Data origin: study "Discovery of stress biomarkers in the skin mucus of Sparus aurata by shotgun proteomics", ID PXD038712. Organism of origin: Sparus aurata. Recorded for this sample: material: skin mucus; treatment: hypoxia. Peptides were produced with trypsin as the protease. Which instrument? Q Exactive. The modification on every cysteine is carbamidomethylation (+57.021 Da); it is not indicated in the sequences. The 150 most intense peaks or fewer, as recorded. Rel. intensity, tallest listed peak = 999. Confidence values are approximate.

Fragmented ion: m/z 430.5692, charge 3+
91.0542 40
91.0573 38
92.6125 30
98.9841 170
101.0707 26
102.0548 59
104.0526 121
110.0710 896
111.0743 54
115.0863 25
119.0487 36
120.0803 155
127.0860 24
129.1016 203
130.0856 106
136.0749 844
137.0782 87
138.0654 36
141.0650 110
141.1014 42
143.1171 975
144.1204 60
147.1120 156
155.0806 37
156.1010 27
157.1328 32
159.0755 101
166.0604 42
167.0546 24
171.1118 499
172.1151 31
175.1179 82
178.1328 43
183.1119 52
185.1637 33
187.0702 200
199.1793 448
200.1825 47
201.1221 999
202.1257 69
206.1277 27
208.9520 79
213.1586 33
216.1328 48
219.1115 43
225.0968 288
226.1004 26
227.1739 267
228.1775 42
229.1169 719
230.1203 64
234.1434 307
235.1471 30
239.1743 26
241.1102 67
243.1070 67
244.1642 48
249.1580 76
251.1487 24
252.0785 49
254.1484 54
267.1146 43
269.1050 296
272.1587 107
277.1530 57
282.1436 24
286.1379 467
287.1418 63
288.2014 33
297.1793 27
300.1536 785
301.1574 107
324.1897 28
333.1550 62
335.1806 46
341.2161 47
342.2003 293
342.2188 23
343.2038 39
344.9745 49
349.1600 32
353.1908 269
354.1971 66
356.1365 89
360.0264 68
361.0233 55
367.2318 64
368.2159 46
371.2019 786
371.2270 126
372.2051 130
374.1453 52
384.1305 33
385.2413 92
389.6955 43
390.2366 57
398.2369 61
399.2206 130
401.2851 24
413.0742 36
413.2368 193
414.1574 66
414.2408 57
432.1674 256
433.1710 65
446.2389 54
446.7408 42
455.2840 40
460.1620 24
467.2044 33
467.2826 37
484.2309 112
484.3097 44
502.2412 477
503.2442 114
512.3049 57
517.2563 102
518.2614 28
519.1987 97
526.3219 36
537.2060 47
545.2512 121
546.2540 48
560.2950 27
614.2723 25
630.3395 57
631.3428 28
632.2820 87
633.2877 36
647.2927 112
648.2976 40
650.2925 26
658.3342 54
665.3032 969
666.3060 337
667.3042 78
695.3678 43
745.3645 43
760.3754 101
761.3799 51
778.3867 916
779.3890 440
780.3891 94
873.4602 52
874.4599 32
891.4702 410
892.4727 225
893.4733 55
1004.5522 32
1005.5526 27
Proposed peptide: VADLLLYMHSK [99%]
Modified residues: none
Precursor mass error: +0.6 ppm
Matched intensity: 84%
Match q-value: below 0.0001
Species: Sparus aurata
Observed mass: 1288.686 Da
Order taken from the database: V1-A2
Fragment matches: y1 +K (147.1120), y2 +S (234.1434), y3 +H (371.2019), y4 +M (502.2412), y5 +Y (665.3032), y5 2+ (333.1550), y6 +L (778.3867), y6 2+ (389.6955), y7 +L (891.4702), y7 2+ (446.2389), y8 +L (1004.5522), y9 2+ +D (560.2950), b2 +VA (171.1118), b3 +D (286.1379), b4 +L (399.2206), b5 +L (512.3049), y1-H2O (129.1016), y1-NH3 (130.0856), y2-H2O (216.1328), y3-H2O (353.1908), y4-H2O (484.2309), y5-H2O (647.2927), y6-H2O (760.3754), y7-H2O (873.4602), a2 (143.1171), a4 (371.2270), a5 (484.3097), int(AD-CO) (159.0755), int(AD) (187.0702), int(LL-CO) (199.1793), int(DL-CO) (201.1221), int(HS) (225.0968), int(LL) (227.1739), int(DL) (229.1169), int(MH-CO) (241.1102), int(LY-CO) (249.1580), int(MH) (269.1050), int(LY) (277.1530), int(ADL) (300.1536), int(DLL) (342.2003), int(MHS) (356.1365), int(LLY) (390.2366), int(ADLL) (413.2368), int(YMH) (432.1674), int(DLLL) (455.2840), int(YMHS) (519.1987), int(LYMH) (545.2512), immonium M (104.0526), immonium H (110.0710), immonium Y (136.0749), immonium H isotope (111.0743), immonium Y isotope (137.0782), a2 isotope (144.1204), b2 isotope (172.1151), int(LL-CO) isotope (200.1825), int(DL-CO) isotope (202.1257), int(HS) isotope (226.1004), int(LL) isotope (228.1775), int(DL) isotope (230.1203), y2 isotope (235.1471), b3 isotope (287.1418), int(ADL) isotope (301.1574), int(DLL) isotope (343.2038), y3-H2O isotope (354.1971), y3 isotope (372.2051), int(ADLL) isotope (414.2408), int(YMH) isotope (433.1710), y7 2+ isotope (446.7408), y4 isotope (503.2442), int(LYMH) isotope (546.2540), y5-H2O isotope (648.2976), y5 isotope (666.3060), y5 2nd isotope (667.3042), y6-H2O isotope (761.3799), y6 isotope (779.3890), y6 2nd isotope (780.3891), y7-H2O isotope (874.4599), y7 isotope (892.4727), y7 2nd isotope (893.4733), y8 isotope (1005.5526)